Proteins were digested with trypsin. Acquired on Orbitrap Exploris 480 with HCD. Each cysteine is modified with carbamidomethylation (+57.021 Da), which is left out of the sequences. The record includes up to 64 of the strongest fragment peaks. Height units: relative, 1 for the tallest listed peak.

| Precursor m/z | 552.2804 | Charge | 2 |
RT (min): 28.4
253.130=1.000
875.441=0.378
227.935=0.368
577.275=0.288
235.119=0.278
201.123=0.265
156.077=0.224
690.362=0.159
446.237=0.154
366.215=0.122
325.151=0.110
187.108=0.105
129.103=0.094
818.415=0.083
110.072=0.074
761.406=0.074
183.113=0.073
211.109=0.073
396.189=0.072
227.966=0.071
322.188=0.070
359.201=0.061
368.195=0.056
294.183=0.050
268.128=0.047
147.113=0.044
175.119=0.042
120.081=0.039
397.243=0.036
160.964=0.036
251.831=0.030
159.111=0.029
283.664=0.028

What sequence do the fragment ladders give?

A neutral mass of 1102.546 Da follows from the precursor at m/z 552.2804 with charge 2+.

y series, C-terminal residue first, counted from water plus a proton (19.018):
y1 175.119: +156.101 = R
y3 359.201: +184.082 = possibly P + S
y4 446.237: +87.036 = S
y5 577.275: +131.038 = M
y6 690.362: +113.087 = L/I
y7 761.406: +71.044 = A
y8 818.415: +57.009 = G
y9 875.441: +57.026 = G
MH+ exceeds the last y ion by 228.11, corresponding to possibly D + L/I, or E + V, or M + P

These singly charged ions give only part of the sequence: <228.11>GGALMS<184.082>R. L = Leu or Ile.

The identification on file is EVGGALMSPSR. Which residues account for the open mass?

Gap 228.11 -> EV (228.111)
Gap 184.082 -> PS (184.085)
Calculated mass 1102.544 Da; observed 1102.546 Da.

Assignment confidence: high
Labelled peaks:
- 875.44: y9
- 577.28: y5
- 201.12: a2
- 690.36: y6
- 446.24: y4
- 325.15: b4-H2O
- 818.42: y8
- 761.41: y7
- 211.11: b2-H2O
- 396.19: b5-H2O
- 359.20: y3
- 268.13: b3-H2O
- 175.12: y1